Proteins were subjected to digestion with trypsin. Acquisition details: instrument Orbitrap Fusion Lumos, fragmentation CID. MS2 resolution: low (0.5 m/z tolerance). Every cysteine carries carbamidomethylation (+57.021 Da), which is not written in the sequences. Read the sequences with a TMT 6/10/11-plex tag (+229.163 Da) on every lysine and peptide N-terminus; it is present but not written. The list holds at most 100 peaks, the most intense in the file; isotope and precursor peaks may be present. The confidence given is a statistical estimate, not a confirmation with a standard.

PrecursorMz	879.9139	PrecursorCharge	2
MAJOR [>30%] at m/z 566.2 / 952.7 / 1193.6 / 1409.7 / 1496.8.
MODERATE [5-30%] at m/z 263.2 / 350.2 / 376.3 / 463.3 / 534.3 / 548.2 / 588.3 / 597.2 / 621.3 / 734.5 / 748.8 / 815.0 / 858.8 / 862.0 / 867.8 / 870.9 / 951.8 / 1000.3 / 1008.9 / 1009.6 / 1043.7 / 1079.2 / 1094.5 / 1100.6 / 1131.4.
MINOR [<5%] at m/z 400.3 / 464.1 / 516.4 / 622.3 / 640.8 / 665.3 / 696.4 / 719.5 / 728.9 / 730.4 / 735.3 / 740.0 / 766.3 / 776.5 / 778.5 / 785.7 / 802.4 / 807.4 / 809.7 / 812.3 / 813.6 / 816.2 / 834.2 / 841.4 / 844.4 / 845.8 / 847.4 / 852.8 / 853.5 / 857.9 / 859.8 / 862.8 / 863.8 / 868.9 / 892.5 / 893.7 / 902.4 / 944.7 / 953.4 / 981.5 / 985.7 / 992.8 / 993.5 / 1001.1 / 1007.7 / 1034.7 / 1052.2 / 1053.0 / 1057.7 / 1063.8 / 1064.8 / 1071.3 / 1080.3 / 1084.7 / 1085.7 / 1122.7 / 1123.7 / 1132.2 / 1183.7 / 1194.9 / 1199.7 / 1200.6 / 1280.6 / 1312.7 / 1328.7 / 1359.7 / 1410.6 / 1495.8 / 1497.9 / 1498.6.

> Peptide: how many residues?
Its length is 14 residues.

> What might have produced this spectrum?
#1 GISCMNTTVSESPF, probability 99%

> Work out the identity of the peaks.
263.2 → y_2
350.2 → y_3
400.3 → b_2
548.2 → y_5-H2O
566.2 → y_5
665.3 → y_6
778.5 → b_5
870.9 → precursor-H2O²⁺
892.5 → b_6
893.7 → b_6 isotope
981.5 → y_9
993.5 → b_7
1193.6 → b_9
1280.6 → b_10
1359.7 → y_12
1409.7 → b_11
1410.6 → b_11 isotope
1496.8 → b_12
1497.9 → b_12 isotope

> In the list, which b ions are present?
b2, b5, b6, b7, b9, b10, b11 and b12.

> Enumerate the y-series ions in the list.
y2, y3, y5, y6, y9 and y12.

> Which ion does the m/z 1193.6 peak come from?
m/z 1193.6 is labelled b_9, which refers to the first 9 residues (GISCMNTTV), charge 1+.

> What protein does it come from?
inorganic diphosphatase (Ppa1, Q499R7), residues 281 to 294.